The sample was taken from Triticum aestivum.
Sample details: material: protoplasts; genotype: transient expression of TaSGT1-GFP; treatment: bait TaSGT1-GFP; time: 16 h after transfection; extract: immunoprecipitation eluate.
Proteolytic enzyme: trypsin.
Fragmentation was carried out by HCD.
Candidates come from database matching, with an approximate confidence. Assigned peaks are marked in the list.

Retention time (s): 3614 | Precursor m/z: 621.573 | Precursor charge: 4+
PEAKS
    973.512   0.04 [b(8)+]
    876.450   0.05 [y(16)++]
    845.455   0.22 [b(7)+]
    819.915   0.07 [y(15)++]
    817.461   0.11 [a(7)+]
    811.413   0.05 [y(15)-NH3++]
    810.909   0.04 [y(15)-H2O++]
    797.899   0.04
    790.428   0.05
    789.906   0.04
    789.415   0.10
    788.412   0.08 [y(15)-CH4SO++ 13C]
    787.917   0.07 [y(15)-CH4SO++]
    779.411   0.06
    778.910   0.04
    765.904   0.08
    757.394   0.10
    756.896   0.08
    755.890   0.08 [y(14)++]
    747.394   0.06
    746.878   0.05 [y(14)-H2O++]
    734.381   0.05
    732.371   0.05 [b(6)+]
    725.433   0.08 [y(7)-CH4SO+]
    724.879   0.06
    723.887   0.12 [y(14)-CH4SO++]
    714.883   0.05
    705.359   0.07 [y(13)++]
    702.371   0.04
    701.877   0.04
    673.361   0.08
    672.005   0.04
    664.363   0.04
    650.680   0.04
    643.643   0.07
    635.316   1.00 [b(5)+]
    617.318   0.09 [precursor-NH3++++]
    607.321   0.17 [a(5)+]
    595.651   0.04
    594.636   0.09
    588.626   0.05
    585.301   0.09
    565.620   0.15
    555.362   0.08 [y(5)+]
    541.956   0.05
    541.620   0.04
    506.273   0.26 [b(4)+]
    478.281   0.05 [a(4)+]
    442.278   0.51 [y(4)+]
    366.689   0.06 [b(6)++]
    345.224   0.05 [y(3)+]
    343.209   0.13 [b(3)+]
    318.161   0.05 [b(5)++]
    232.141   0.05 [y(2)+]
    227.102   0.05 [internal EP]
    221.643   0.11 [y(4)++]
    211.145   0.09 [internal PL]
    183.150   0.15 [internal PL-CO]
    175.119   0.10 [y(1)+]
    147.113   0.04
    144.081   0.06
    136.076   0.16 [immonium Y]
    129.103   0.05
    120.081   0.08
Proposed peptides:
1. RSVYEPLQTGLIAIDSM[Oxidation]IPIGR and a potassium ion in place of a proton (+37.956 Da), position not fixed by the fragments (highly likely, 90%)